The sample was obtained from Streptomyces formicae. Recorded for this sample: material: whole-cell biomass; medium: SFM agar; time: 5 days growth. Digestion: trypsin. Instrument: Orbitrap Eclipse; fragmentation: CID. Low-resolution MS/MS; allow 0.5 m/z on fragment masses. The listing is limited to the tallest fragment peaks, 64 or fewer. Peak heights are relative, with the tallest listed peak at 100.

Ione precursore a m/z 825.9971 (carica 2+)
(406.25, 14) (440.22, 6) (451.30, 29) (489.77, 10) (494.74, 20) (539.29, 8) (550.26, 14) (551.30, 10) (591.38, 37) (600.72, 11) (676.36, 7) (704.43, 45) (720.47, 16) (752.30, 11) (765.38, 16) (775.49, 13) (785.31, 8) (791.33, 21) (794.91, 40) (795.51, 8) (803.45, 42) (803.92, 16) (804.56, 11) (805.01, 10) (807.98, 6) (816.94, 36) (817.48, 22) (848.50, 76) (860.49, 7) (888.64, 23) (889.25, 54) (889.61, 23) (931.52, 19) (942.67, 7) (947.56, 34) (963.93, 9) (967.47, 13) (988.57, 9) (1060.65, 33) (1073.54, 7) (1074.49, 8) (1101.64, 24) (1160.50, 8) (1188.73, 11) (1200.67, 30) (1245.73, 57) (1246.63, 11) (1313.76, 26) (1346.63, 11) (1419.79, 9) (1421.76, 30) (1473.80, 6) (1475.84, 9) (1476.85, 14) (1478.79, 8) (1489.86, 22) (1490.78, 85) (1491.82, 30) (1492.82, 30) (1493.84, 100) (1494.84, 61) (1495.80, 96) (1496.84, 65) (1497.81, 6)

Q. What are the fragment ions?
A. y8 848.50; y12 1245.73; b4 704.43; b5 803.45; b3 591.38; precursor-H2O++ 816.94; y9 947.56; y10 1060.65; b10 1200.67; y3 451.30; b11 1313.76; b9 1101.64; y7 791.33; b7 931.52; y6 720.47; b12 1476.85; y4 550.26; b1 406.25; a5 775.49; y12 iso1 1246.63; y11 1188.73; b8 988.57; a4 676.36; b6 860.49

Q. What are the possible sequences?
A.
1) (tmtpro)-TGQLVGAGLVLYR [0.99]